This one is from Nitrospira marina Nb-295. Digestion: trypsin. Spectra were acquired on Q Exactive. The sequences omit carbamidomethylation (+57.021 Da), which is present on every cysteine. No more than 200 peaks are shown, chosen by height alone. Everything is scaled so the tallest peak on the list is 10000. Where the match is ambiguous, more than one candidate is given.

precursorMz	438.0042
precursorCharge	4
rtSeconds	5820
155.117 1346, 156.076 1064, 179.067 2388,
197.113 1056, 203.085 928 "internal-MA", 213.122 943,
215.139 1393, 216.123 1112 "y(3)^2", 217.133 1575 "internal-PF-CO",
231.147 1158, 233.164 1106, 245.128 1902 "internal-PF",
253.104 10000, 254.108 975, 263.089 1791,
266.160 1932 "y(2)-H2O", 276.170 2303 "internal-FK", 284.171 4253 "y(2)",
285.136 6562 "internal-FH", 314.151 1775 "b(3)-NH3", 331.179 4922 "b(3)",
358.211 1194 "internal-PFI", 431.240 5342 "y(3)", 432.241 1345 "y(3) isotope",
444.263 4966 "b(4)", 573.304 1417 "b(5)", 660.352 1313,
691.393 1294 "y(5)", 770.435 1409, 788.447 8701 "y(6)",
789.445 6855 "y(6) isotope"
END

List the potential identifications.
KMALELFKPFIFHK, firm, 99%

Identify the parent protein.
DNA-directed RNA polymerase subunit beta' (rpoC, A0A0K2G9J9, Nitrospira moscoviensis), residues 372 to 385 (other genes whose proteins hold it: 1).

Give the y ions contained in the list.
y2, y3, y5 and y6.